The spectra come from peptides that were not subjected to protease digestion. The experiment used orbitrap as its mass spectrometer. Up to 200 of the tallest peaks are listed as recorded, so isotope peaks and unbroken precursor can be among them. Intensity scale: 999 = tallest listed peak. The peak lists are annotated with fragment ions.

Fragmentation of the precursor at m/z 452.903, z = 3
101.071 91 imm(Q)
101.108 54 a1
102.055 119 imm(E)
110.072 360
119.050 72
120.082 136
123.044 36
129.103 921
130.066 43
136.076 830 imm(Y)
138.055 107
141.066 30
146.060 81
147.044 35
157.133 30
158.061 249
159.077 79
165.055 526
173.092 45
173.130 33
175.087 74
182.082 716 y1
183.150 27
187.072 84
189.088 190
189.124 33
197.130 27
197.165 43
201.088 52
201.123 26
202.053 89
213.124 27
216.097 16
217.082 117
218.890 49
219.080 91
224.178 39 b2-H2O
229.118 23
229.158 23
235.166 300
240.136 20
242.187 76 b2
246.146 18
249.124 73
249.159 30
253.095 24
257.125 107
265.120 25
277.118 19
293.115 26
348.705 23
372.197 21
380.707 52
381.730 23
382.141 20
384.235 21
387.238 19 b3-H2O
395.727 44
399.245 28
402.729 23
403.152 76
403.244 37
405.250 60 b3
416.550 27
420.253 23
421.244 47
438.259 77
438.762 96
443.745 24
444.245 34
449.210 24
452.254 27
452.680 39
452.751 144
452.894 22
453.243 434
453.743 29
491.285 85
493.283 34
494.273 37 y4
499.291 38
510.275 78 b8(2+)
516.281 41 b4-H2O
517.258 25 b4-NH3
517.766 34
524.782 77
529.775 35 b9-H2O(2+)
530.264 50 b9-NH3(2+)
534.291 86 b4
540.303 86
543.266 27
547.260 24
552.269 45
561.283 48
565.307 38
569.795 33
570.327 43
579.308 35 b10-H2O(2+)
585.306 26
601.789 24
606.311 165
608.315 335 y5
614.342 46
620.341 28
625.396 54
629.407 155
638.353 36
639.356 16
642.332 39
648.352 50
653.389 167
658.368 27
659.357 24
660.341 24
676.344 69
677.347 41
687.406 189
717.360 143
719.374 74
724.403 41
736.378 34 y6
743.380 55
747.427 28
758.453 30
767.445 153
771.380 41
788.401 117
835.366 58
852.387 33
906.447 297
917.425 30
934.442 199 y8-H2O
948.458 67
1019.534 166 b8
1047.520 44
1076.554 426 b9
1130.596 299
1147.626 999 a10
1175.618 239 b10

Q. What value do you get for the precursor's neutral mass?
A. 1355.687 Da, calculated as (m/z − 1.00728) × 3.

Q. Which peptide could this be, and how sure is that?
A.
* KLYESQNRGVY (prob. 99%)

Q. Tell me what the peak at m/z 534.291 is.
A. The ion at m/z 534.291 is b4, corresponding to the first 4 residues (KLYE), charge 1+.

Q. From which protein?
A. Histone-lysine N-methyltransferase 2C (KMT2C, Q8NEZ4), residues 4815 to 4825.